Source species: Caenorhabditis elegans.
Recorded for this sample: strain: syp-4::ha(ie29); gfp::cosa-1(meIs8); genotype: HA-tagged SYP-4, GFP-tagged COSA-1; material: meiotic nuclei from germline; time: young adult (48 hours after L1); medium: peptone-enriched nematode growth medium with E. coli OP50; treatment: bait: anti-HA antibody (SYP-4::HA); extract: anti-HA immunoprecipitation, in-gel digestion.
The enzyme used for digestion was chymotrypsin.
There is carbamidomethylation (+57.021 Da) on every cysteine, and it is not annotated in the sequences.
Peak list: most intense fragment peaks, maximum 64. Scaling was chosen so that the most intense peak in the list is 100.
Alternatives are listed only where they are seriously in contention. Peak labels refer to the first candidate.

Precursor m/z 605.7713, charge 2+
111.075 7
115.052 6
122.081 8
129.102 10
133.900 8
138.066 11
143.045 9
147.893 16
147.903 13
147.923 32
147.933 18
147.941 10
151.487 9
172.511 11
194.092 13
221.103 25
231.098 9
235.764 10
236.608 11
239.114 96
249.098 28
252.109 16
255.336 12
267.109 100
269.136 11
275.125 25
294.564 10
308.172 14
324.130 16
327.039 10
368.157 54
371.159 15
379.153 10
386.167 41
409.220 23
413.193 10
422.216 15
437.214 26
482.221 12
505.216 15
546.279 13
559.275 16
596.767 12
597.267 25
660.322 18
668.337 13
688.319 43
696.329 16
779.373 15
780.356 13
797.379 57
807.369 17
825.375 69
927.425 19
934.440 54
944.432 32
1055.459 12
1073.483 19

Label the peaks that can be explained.
386.167 → y3 +HTE
944.432 → y8
1073.483 → y9 +E
267.109 → b2 +HE
324.130 → b3 +G
437.214 → b4 +L
688.319 → b6 +HN
825.375 → b7 +H
413.193 → b7++
231.098 → y2-H2O
368.157 → y3-H2O
505.216 → y4-H2O
379.153 → y6-NH3++
1055.459 → y9-H2O
249.098 → b2-H2O
807.369 → b7-H2O
239.114 → a2
409.220 → a4
660.322 → a6
797.379 → a7
596.767 → p-H2O++
252.109 → internal-HN
275.125 → internal-HH
308.172 → internal-GLH
422.216 → internal-GLHN

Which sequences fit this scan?
HEGLHNHHTE (0.99)

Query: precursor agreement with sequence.
The theoretical value, m/z 605.7710, yields a relative error of +0.4 ppm.

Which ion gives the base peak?
The ion at m/z 267.109 is b2, corresponding to the first 2 residues (HE), charge 1+.

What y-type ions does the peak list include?
y3, y8 and y9.